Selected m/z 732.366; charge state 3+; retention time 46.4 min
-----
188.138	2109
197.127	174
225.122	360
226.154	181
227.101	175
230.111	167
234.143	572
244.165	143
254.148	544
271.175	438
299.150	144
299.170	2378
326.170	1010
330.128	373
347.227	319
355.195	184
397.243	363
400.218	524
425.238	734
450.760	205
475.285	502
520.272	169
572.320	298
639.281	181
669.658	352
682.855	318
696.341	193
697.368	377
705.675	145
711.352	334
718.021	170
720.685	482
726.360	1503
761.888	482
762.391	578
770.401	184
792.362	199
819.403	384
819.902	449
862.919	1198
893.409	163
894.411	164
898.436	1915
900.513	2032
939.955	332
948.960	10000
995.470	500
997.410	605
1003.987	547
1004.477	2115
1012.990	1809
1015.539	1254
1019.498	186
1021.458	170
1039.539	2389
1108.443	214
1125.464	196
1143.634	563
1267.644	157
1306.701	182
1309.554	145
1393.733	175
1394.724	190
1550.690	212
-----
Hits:
* [+57.0215]-LQTASDESYKDPTNIQLSK | 75%
Identified fragments:
948.96	y_17++
299.17	b_2
1004.48	y_18-NH3++
900.51	y_8
898.44	y_16++
1012.99	y_18++
726.36	precursor-H2O+++
1015.54	y_9
862.92	y_15++
762.39	y_13++ isotope
234.14	y_2
1143.63	y_10
1003.99	y_18-H2O++
400.22	b_3
475.29	y_4
761.89	y_13++
819.90	y_14++ isotope
271.18	a_2
819.40	y_14++
697.37	y_12++
939.96	y_17-H2O++
347.23	y_3
572.32	y_10++
450.76	y_8++
1306.70	y_11
639.28	b_11-H2O++
1393.73	y_12
230.11	int QT

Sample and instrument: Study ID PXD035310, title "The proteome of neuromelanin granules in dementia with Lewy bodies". The sample was taken from Homo sapiens. Proteins were digested with trypsin. MS2 spectra: HCD, acquired on Orbitrap Fusion Lumos.